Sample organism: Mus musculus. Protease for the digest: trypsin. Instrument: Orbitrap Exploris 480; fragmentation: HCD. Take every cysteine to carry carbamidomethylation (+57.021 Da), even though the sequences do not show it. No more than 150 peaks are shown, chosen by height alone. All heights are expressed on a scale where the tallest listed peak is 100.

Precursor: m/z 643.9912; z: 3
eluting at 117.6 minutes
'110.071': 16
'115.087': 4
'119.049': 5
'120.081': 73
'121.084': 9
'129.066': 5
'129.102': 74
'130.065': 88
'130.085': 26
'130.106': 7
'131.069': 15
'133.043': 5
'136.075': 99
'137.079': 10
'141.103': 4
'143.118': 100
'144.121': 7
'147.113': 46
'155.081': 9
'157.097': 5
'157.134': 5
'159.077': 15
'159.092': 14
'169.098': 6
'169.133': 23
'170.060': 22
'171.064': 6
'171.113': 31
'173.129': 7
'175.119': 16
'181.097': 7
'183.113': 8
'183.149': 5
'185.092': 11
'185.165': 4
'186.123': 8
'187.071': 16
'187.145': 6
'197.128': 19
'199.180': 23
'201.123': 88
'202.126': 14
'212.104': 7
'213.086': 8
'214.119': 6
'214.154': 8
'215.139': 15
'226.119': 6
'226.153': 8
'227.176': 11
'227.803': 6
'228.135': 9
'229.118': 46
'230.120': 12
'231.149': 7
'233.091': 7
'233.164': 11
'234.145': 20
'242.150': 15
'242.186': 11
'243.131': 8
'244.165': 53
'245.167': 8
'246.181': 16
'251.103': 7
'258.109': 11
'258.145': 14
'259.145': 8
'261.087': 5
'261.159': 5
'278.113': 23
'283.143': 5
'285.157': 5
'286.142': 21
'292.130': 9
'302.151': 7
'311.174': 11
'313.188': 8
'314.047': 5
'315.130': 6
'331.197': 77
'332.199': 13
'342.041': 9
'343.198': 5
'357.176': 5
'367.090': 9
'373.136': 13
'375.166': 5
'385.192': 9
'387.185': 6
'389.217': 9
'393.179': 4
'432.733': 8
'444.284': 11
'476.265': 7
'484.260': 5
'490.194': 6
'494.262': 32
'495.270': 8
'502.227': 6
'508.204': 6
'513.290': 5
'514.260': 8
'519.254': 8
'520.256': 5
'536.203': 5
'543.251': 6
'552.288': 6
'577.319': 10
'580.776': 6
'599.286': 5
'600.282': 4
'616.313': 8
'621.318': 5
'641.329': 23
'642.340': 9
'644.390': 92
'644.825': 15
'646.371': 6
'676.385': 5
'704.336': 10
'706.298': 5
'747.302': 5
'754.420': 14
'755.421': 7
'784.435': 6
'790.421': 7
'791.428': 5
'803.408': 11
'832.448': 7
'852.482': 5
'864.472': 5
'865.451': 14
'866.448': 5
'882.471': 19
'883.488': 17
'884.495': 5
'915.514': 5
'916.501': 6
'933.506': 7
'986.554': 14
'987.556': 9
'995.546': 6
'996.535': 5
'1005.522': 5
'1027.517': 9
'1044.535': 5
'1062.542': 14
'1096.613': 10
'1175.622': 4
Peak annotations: a2 = 143.118 | imm Y = 136.075 | y3 = 331.197 | y1-H2O = 129.102 | imm F = 120.081 | y1 = 147.113 | y4 = 494.262 | b2 = 171.113 | y1-NH3 = 130.085 | y5 = 641.329 | b3 = 286.142 | y2 = 234.145 | y7 = 882.471 | a3 = 258.145 | y6 = 754.420 | y7-NH3 = 865.451 | internal DAAD = 373.136 | y3 iso1 = 332.199 | internal DAA = 258.109 | imm Y iso1 = 137.079 | y9 = 1096.613 | imm F iso1 = 121.084 | internal QIF = 389.217 | y4 iso1 = 495.270 | y3-H2O = 313.188 | y7-H2O++ = 432.733 | y6 iso1 = 755.421 | a2 iso1 = 144.121 | y1-H2O iso1 = 130.106 | y8 = 995.546 | internal DYQT = 508.204 | internal YQT-H2O = 375.166 | y7-NH3 iso1 = 866.448 | internal QTI = 343.198 | b7 = 706.298 | y3-H2O++ = 157.097 | b4 = 357.176 | internal YQT = 393.179
Peptide call: GIDAADYQTIQIFYPSK
Match confidence: 99%
Modified residues: none
Molecular formula: C89H132N20O28
Monoisotopic mass: 1928.9520 Da
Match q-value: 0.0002
From protein: Prolyl endopeptidase (Prep, Q9QUR6)
Protein's organism: Mus musculus
Neutral mass: 1928.952 Da